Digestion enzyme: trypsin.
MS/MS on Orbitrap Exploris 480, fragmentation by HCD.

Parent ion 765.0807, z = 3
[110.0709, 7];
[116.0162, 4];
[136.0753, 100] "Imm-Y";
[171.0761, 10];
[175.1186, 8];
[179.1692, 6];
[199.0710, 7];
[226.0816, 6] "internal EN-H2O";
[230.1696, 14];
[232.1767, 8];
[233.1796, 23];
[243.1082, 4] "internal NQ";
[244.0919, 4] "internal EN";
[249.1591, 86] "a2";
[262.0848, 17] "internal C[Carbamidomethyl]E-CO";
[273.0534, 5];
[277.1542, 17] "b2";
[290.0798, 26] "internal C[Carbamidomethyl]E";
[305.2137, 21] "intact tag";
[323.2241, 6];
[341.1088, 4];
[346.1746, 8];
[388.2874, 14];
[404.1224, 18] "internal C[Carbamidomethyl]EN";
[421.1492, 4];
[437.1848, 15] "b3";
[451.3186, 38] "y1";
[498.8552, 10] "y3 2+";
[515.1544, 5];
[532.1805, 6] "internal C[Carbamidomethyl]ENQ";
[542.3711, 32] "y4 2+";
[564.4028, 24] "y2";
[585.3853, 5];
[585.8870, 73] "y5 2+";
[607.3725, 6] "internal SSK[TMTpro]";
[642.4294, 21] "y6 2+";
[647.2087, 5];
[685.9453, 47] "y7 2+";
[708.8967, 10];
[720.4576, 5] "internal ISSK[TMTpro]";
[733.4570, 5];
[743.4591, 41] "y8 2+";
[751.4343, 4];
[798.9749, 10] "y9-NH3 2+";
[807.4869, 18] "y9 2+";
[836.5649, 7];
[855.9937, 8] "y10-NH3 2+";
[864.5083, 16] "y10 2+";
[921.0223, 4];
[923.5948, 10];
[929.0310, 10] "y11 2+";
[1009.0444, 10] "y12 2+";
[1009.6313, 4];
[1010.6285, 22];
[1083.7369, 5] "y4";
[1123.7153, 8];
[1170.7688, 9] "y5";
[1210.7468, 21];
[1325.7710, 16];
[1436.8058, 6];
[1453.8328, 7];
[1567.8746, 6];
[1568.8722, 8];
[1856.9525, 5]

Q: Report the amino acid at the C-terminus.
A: It is lysine (K).

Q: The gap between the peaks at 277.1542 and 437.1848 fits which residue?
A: Spacing 160.0306 -> cysteine (C) with carbamidomethylation, residue mass 160.0306.

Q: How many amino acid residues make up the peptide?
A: Peptide length = 14 residues.

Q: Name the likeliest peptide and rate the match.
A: YIC[Carbamidomethyl]ENQDSISSK[TMTpro]LK[TMTpro]
Confidence: 0.99

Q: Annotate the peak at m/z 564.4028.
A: m/z: 564.4028 | Ion: y2 | Description: the last 2 residues (LK), charge 1+

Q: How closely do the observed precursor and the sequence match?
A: The m/z calculates to 765.0833, so the error is -3.4 ppm.